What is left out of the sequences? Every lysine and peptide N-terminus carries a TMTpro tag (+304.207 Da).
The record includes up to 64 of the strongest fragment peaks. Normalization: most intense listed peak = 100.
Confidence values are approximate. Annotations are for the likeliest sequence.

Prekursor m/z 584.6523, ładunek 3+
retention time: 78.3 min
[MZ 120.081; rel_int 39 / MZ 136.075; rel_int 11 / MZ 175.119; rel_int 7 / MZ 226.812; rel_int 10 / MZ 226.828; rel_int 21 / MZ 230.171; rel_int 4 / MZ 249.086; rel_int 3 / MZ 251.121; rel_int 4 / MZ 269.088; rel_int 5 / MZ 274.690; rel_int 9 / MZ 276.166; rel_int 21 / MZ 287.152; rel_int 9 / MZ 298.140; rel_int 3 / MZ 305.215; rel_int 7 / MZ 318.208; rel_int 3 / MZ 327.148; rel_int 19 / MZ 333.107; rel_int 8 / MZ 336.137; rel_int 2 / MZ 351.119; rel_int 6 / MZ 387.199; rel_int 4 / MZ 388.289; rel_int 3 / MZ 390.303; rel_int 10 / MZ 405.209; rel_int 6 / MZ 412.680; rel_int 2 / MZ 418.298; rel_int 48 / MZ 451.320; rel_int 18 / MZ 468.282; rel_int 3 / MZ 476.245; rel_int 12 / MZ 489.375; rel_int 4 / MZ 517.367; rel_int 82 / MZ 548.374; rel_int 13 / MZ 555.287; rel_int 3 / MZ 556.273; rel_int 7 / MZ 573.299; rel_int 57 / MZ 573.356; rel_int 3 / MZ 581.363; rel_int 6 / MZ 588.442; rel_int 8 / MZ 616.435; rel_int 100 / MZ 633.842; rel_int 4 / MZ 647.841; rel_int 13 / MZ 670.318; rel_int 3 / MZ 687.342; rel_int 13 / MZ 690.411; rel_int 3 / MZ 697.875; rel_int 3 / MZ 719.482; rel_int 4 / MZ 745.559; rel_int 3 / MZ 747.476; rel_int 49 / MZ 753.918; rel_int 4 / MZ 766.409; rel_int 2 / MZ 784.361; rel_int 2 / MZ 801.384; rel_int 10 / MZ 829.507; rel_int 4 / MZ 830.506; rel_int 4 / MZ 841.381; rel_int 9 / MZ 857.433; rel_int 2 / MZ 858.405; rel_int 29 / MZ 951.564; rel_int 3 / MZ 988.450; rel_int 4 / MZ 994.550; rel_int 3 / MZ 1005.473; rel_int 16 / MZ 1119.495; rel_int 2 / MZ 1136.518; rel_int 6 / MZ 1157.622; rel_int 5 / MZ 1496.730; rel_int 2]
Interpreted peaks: 175.119 (y1 +R), 276.166 (y2 +T), 405.209 (y3 +E), 476.245 (y4 +A), 573.299 (y5 +P), 287.152 (y5 2+), 687.342 (y6 +N), 801.384 (y7 +N), 858.405 (y8 +G), 1005.473 (y9 +F), 1136.518 (y10 +M), 418.298 (b1 +L), 517.367 (b2 +V), 616.435 (b3 +V), 747.476 (b4 +M), 951.564 (b6 +FG), 387.199 (y3-H2O), 555.287 (y5-H2O), 556.273 (y5-NH3), 670.318 (y6-NH3), 784.361 (y7-NH3), 841.381 (y8-NH3), 988.450 (y9-NH3), 1119.495 (y10-NH3), 390.303 (a1), 489.375 (a2), 588.442 (a3), 719.482 (a4), 298.140 (internal-PAE), 336.137 (internal-MFG), 120.081 (Imm-F), 305.215 (cleaved tag)
Candidate sequences:
* LVVMFGNNPAETR - confident
Mods: only the fixed ones
Formula: C71[13C]7H127N19[15N]2O22S
Calculated mass: 1750.9361 Da
Explained intensity: 74%
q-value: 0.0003
Observed mass: 1750.935 Da
Stretches of unproven order: none

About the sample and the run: The proteins underwent trypsin digestion. Instrument: Orbitrap Fusion Lumos.